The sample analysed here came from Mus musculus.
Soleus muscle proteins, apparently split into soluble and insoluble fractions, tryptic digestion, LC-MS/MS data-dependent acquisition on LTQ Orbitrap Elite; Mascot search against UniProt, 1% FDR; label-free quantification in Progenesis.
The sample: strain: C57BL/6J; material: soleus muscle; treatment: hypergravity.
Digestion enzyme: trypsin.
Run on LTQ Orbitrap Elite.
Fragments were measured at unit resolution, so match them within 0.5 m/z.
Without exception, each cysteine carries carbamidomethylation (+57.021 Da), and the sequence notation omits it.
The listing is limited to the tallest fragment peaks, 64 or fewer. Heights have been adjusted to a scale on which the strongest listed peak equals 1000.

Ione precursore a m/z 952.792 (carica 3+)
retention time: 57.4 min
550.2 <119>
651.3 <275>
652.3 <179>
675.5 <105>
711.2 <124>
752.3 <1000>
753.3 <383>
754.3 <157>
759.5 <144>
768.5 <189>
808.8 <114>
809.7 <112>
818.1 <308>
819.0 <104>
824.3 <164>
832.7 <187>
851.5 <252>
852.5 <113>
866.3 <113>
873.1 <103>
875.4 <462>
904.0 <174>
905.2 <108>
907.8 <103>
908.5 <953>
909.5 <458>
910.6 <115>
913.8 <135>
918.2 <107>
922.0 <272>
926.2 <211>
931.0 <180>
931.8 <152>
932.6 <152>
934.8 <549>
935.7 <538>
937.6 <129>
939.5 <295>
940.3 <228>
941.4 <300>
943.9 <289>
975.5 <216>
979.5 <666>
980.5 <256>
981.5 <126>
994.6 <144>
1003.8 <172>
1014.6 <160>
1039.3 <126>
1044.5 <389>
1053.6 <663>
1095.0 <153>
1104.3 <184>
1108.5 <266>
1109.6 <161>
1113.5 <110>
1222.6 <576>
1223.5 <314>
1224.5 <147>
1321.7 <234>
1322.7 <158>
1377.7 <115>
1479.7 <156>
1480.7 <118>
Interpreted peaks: 550.2 y(4); 651.3 y(5); 752.3 y(6); 851.5 y(7); 908.5 y(8); 979.5 y(9); 1108.5 y(10); 1222.6 y(11); 1321.7 y(12); 1479.7 y(14); 922.0 y(17)^2; 1014.6 b(9); 1377.7 b(12); 768.5 b(14)^2; 818.1 b(15)^2; 875.4 b(16)^2; 939.5 b(17)^2; 1003.8 b(19)^2; 759.5 b(14)-H2O^2; 994.6 b(19)-H2O^2; 753.3 y(6) M+1; 852.5 y(7) M+1; 909.5 y(8) M+1; 980.5 y(9) M+1; 1109.6 y(10) M+1; 1223.5 y(11) M+1; 1322.7 y(12) M+1; 1480.7 y(14) M+1
Interpretation: DVNKKDAGWYTVSAVNEAGVTTCNTR, probability 90%
Formula: C120H190N36O43S
Theoretical neutral mass: 2855.3508 Da
Matched intensity: 55%
Cleavages seen: 11 of 25
Taxon: Mus musculus
Order not shown by the fragments: D1-W9, Y10-V12, S13-A14, C23-R26